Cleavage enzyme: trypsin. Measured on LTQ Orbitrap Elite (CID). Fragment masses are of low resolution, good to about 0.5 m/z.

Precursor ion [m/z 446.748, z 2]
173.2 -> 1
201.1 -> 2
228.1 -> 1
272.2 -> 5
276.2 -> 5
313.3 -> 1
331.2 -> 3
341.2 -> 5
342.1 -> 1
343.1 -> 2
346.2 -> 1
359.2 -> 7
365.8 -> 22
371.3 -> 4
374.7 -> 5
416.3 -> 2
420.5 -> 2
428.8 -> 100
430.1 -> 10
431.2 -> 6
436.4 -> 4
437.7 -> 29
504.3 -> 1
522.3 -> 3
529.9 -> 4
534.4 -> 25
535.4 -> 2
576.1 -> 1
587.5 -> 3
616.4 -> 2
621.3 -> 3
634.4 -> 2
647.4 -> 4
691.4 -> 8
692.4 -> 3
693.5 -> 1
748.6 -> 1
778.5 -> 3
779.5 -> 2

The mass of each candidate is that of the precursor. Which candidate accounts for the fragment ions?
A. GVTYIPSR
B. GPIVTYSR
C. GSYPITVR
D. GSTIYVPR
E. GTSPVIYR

Option D: GSTIYVPR. The matched b and y ions number 2 for A, 1 for B, 2 for C, 9 for D and 2 for E.

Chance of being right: 99%
Peak labels: 272.2 = y2, 371.3 = y3, 534.4 = y4, 647.4 = y5, 374.7 = y6++, 359.2 = b4, 522.3 = b5, 621.3 = b6, 365.8 = y6-H2O++, 341.2 = b4-H2O, 331.2 = a4, 437.7 = prec-H2O++, 535.4 = y4 M+1